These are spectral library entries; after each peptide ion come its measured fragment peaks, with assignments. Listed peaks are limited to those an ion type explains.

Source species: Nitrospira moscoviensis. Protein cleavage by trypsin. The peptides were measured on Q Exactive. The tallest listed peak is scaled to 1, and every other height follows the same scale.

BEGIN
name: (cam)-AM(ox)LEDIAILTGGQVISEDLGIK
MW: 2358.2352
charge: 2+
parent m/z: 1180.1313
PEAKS
	201.124	0.050 int IS
	212.103	0.072 b2-CH4SO
	233.131	0.039 int M(ox)L-CO
	261.127	0.062 int M(ox)L
	276.102	0.855 b2
	300.157	0.040 int DIA
	317.219	0.146 y3
	332.110	0.039 int SED
	342.177	0.055 int GGQV
	344.159	0.077 int TGGQ
	358.161	0.091 int LED
	389.186	0.400 b3
	430.304	0.236 y4
	505.197	0.057 int M(ox)LED
	518.229	0.274 b4
	545.331	0.138 y5
	569.256	0.119 b5-CH4SO
	615.252	0.084 b5-H2O
	633.256	1.000 b5
	674.378	0.082 y6
	682.347	0.046 b6-CH4SO
	718.345	0.178 a6
	728.328	0.050 b6-H2O
	746.340	0.321 b6
	753.380	0.075 b7-CH4SO
	761.406	0.329 y7
	817.377	0.373 b7
	874.489	0.168 y8
	930.466	0.043 b8
	973.559	0.092 y9
	1158.641	0.087 y11
	1215.660	0.261 y12
	1316.709	0.246 y13
	1429.795	0.272 y14
	1542.870	0.142 y15
	1613.919	0.136 y16
END
Probability: 90%

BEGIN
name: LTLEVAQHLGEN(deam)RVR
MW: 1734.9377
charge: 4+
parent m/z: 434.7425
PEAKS
	143.117	0.107 int VA-CO
	171.113	0.047 int VA
	175.119	0.280 y1
	187.145	1.000 a2
	197.129	0.187 b2-H2O
	200.103	0.041 int AQ
	201.124	0.138 int EV-CO
	215.140	0.602 b2
	215.648	0.063 y3++
	223.155	0.068 int HL-CO
	229.119	0.053 int EV
	243.135	0.267 int LE
	251.150	0.094 int HL
	257.161	0.041 y2-NH3
	273.161	0.124 y4++
	274.188	0.892 y2
	299.173	0.041 int VAQ
	337.163	0.062 int AQH
	366.194	0.083 y6++
	422.734	0.090 y7++
	430.290	0.151 y3
	482.262	0.060 y8-H2O++
	482.763	0.062 y8-H2O++ isotope
	491.265	0.172 y8++
	527.305	0.155 y4-H2O
	545.317	0.072 y4
	546.784	0.092 y9-NH3++
	555.299	0.052 y9++
	590.814	0.238 y10++
	631.343	0.045 y11-H2O++
	631.842	0.067 y11-H2O++ isotope
	640.347	0.224 y11++
	695.863	0.119 y12-H2O++
	704.869	0.183 y12++
	713.370	0.091 y6-H2O
	714.359	0.086 y6-NH3
	826.456	0.051 y7-H2O
	827.444	0.063 y7-NH3
END
Probability: 99%